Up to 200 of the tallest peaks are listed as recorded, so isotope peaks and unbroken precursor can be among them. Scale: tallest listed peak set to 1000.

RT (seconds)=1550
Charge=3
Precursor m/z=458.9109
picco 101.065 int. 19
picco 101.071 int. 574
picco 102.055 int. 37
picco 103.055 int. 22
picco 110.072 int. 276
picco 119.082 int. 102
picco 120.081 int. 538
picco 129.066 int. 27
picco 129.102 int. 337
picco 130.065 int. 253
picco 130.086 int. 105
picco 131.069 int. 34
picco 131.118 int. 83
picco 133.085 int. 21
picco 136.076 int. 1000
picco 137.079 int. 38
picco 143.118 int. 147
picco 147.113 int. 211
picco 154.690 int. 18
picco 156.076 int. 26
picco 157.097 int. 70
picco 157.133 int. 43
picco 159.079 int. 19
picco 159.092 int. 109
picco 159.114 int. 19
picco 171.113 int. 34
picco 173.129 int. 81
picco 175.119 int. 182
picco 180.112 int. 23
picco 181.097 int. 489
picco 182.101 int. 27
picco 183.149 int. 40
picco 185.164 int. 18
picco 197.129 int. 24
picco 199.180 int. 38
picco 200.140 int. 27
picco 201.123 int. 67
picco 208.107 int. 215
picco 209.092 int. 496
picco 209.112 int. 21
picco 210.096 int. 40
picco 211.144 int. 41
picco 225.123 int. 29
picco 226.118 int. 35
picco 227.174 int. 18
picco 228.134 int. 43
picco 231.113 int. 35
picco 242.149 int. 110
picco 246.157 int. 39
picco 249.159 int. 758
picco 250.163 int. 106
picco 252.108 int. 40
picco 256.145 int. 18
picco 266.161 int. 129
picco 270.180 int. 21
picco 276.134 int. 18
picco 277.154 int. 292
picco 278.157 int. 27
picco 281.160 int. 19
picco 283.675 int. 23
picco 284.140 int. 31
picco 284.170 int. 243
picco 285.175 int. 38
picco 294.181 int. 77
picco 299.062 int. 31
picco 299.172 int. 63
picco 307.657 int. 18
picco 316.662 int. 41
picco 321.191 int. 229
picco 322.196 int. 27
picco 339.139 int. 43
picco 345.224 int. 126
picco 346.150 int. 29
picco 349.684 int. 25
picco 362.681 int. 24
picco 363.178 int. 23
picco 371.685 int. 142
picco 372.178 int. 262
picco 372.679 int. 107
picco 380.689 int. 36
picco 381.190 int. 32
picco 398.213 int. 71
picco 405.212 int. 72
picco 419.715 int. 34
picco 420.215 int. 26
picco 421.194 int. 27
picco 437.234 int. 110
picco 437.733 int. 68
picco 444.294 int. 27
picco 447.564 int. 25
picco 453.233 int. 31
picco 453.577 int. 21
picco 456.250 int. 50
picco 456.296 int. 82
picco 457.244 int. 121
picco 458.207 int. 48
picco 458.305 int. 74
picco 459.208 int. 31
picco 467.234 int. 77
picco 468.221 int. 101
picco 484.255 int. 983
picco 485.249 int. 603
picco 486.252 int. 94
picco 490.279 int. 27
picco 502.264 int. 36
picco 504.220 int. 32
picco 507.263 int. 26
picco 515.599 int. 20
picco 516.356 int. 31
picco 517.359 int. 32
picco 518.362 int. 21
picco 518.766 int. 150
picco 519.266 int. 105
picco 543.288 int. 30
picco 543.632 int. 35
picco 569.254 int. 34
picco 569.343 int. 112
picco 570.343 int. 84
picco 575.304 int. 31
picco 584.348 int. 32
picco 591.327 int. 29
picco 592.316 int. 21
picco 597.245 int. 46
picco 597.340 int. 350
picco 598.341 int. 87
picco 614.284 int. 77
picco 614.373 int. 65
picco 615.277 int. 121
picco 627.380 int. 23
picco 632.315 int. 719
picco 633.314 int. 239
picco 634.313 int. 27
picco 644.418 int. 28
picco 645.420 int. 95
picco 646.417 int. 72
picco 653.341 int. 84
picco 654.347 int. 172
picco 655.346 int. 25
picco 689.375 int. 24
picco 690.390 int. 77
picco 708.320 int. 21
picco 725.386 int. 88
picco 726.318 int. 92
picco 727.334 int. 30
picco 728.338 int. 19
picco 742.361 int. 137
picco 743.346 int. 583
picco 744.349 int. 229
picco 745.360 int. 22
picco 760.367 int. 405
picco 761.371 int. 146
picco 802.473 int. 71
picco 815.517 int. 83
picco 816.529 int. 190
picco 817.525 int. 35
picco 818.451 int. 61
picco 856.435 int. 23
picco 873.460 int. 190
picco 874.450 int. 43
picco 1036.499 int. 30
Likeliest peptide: QPIYIQFSNHK - 99%
Mods: none
Elemental formula: C64H95N17O17
Mass error: +1.2 ppm
Matched intensity: 69%
Bond coverage: 9 of 10
Organism: Homo sapiens
Peak annotations: 147.113 [y1] | 284.170 [y2] | 398.213 [y3] | 485.249 [y4] | 632.315 [y5] | 316.662 [y5^2] | 760.367 [y6] | 380.689 [y6^2] | 873.460 [y7] | 437.234 [y7^2] | 518.766 [y8^2] | 575.304 [y9^2] | 226.118 [b2] | 502.264 [b4] | 129.102 [y1-18] | 130.086 [y1-17] | 266.161 [y2-18] | 467.234 [y4-18] | 468.221 [y4-17] | 307.657 [y5-18^2] | 742.361 [y6-18] | 743.346 [y6-17] | 371.685 [y6-18^2] | 372.178 [y6-17^2] | 856.435 [y7-17] | 208.107 [b2-18] | 209.092 [b2-17] | 321.191 [b3-18] | 484.255 [b4-18] | 597.340 [b5-18] | 725.386 [b6-18] | 101.071 [a1] | 453.233 [precursor-17^3] | 183.149 [int PI-28] | 211.144 [int PI] | 242.149 [int IQ] | 249.159 [int IY-28] | 252.108 [int NH] | 276.134 [int QF] | 277.154 [int IY] | 339.139 [int SNH] | 405.212 [int YIQ] | 110.072 [Imm-H] | 120.081 [Imm-F] | 136.076 [Imm-Y] | 137.079 [Imm-Y isotope] | 209.112 [b2-18 isotope] | 210.096 [b2-17 isotope] | 250.163 [int IY-28 isotope] | 278.157 [int IY isotope] | 285.175 [y2 isotope] | 322.196 [b3-18 isotope] | 372.679 [y6-17^2 isotope] | 381.190 [y6^2 isotope] | 437.733 [y7^2 isotope] | 486.252 [y4 isotope] | 519.266 [y8^2 isotope] | 598.341 [b5-18 isotope] | 633.314 [y5 isotope] | 634.313 [y5 2nd isotope] | 744.349 [y6-17 isotope] | 761.371 [y6 isotope]

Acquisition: The sample under study is from Homo sapiens. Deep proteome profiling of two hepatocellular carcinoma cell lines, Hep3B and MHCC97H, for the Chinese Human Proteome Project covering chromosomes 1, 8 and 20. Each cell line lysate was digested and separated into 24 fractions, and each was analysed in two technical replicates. Experimental condition: run type: fraction series; strain: Hep3B; material: cells; health: hepatocellular carcinoma; method: Q Exactive, data-dependent LC-MS/MS; fraction: fraction 10. The technique used to fragment the peptides was HCD.